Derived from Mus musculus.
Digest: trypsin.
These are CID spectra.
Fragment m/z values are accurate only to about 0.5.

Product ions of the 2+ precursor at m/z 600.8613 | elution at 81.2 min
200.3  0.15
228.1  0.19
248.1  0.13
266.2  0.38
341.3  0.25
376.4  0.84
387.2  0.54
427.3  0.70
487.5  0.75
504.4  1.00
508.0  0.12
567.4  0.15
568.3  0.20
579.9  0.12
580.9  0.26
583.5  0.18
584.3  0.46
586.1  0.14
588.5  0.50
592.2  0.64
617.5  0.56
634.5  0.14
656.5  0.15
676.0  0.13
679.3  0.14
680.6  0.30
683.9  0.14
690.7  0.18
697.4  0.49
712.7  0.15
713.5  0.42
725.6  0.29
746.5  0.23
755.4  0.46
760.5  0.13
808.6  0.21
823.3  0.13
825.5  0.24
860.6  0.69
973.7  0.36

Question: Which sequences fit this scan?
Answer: NILDQQLK(+229.16) (95%)

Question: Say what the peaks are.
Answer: 200.3 a2 | 228.1 b2 | 341.3 b3 | 376.4 y1 | 487.5 y6(2+) | 567.4 b5-NH3 | 584.3 b5 | 592.2 parent-H2O(2+) | 617.5 y3 | 808.6 b7-NH3 | 825.5 b7 | 860.6 y5 | 973.7 y6

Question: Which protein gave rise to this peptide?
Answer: Isoform 3 of Ubiquitin carboxyl-terminal hydrolase CYLD (Cyld, Q80TQ2-3), residues 309 to 316.

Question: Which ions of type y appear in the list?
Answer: y1, y3, y5 and y6.

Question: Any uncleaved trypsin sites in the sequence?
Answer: No site was missed.

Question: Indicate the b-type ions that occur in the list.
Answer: b2, b3, b5 and b7.